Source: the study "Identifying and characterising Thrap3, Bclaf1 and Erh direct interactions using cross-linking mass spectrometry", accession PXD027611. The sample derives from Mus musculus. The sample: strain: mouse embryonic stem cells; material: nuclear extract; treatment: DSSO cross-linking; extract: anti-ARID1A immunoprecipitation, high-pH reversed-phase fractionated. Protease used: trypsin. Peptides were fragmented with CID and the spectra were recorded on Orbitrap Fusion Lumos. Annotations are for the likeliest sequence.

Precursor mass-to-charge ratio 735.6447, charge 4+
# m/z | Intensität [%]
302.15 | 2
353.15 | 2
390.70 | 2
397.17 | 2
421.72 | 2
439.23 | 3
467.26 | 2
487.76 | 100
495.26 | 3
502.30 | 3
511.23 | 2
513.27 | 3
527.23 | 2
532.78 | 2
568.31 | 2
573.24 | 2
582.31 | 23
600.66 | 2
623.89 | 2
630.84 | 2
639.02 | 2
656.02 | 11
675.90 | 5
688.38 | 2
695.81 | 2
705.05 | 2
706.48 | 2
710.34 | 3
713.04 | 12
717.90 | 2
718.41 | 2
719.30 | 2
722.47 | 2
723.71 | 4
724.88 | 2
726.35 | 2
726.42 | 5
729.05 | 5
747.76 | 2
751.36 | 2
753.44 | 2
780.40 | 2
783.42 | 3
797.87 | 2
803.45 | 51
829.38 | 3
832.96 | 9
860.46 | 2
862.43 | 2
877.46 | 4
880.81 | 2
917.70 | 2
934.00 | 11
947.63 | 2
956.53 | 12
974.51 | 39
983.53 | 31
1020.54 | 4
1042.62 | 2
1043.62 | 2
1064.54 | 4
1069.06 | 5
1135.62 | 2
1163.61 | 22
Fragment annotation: 780.40 -> y7; 390.70 -> y7++; 877.46 -> y8; 439.23 -> y8++; 974.51 -> y9; 487.76 -> y9++; 1020.54 -> y20++; 1069.06 -> y21++; 302.15 -> b3; 803.45 -> b8; 502.30 -> internal PPPPI
Plausible peptides:
1. MGLPPPPIPPPPPLSSSFGVPPPPPGIHY (0.60)
2. something unlisted (0.40)